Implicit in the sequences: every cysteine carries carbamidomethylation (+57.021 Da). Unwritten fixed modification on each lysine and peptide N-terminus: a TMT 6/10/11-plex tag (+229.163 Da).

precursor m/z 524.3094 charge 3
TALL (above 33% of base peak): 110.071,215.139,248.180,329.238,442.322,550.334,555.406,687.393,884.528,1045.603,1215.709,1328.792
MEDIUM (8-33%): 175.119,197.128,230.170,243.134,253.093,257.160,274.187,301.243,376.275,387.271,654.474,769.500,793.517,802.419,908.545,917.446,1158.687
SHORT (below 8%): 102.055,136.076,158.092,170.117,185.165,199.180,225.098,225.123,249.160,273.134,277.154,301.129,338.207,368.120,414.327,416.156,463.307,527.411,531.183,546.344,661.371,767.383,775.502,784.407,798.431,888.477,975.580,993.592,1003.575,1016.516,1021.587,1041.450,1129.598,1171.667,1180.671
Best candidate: VILVDDHYIVR
How sure: 99%
Formula: C70[13C]4H120N17[15N]O19
Monoisotopic mass: 1569.9082 Da
Bond coverage: 10 of 10
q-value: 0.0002
Residues whose order the peaks leave open: none
Fragment ions: {"immonium H": 110.07, "y4": 550.33, "b2": 442.32, "b3": 555.41, "y5": 687.39, "b6": 884.53, "b1": 329.24, "cleaved tag": 230.17, "y1": 175.12, "y3": 387.27, "internal DH": 253.09, "b5": 769.50, "y7": 917.45, "y6": 802.42, "a1": 301.24, "b4": 654.47, "y2-17": 257.16, "y2": 274.19, "b7": 1021.59, "immonium Y": 136.08, "y8": 1016.52, "internal DH-28": 225.10, "y1-17": 158.09, "internal YI": 277.15, "a7": 993.59, "a2": 414.33, "internal HY": 301.13, "internal YI-28": 249.16, "internal DDH": 368.12, "internal DHY": 416.16, "internal HY-28": 273.13, "a3": 527.41, "y9": 1129.60, "y6-18": 784.41, "internal DDHY": 531.18, "b7-18": 1003.58}

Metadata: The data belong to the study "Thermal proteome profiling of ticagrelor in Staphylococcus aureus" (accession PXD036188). Sample from Staphylococcus aureus. Sample details: tmt mix: ticagrelor doses and temperatures (2D thermal proteome profiling). Enzymatic digestion was performed using trypsin. For these measurements the instrument was Q Exactive.